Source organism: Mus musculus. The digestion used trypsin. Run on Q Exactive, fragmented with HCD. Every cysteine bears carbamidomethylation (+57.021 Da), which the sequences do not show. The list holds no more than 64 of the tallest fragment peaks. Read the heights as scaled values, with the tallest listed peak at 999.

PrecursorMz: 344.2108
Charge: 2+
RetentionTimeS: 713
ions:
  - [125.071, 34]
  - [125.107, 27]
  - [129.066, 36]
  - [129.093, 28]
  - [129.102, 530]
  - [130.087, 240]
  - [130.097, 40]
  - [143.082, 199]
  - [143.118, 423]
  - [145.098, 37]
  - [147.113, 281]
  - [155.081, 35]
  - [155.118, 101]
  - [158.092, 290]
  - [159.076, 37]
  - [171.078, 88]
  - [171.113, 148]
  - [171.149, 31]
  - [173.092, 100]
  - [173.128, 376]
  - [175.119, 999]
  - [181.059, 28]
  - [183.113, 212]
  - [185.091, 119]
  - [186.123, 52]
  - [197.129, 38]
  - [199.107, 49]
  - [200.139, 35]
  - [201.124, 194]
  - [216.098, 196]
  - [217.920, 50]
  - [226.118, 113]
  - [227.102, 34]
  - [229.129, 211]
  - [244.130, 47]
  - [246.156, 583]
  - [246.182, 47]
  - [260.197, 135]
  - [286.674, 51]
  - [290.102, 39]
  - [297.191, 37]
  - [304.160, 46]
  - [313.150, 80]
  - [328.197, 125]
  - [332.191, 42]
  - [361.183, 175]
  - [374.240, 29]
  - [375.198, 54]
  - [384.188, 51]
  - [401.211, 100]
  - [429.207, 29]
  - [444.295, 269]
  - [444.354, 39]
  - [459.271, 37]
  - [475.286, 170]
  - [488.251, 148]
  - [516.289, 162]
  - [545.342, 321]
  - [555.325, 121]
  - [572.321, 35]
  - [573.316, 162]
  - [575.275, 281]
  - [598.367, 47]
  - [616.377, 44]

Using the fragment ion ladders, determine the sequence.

Precursor m/z = 344.2108, charge = 2+, neutral mass = 686.407 Da.

The y series is read from the C-terminus and starts from water plus a proton (19.018):
y1 175.119: +156.101 = R
y2 246.156: +71.037 = A
y4 444.295: +198.139 = a gap consistent with V + V
y5 545.342: +101.047 = T
y6 616.377: +71.035 = A
Beyond the last y ion, up to the whole peptide (MH+): 71.04 = A

The b ladder begins at 1.007 (a proton) and is read from the N-terminus:
b2 143.082: +142.075 = a gap consistent with A + A
b3 244.130: +101.048 = T

Sequence with mass gaps: AAT[198.139]AR.

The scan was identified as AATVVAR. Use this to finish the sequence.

198.139 Da is VV, whose residues add up to 198.137.
Its calculated mass is 686.408 Da, and the precursor gives 686.407.

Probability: 95%
Annotation:
b2-H2O+: 125.07
b2+: 143.08
y1-NH3+: 158.09
y1+: 175.12
b3-H2O+: 226.12
y2-NH3+: 229.13
b3+: 244.13
y2+: 246.16
y3-NH3+: 328.20
y4+: 444.30
y5+: 545.34
y6-H2O+: 598.37
y6+: 616.38